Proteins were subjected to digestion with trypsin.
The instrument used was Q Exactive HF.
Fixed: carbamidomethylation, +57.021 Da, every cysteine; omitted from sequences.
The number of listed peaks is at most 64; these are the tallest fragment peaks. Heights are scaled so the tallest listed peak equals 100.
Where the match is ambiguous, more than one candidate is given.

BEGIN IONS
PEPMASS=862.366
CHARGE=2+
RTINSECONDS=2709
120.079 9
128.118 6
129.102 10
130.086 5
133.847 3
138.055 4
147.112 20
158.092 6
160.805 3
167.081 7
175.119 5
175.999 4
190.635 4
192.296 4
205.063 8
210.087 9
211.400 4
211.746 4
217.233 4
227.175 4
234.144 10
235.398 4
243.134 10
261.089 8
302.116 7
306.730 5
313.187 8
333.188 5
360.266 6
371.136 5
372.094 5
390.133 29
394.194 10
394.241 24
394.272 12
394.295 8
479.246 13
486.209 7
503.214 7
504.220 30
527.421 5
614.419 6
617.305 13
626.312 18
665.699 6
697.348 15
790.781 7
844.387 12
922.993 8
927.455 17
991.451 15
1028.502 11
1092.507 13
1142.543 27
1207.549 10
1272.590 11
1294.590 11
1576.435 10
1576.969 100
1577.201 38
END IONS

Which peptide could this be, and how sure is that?
  M(+15.99)GPSENTFM(+15.99)AFSSASK, almost certain

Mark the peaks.
1142.543 = y11-64, 147.112 = y1, 626.312 = y6, 927.455 = y9-64, 991.451 = y9, 697.348 = y7, 479.246 = y5, 1092.507 = y10, 844.387 = y8, 1028.502 = y10-64, 129.102 = y1-18, 234.144 = y2, 120.079 = F immonium, 205.063 = b2, 302.116 = b3, 130.086 = y1-17, 371.136 = b4-18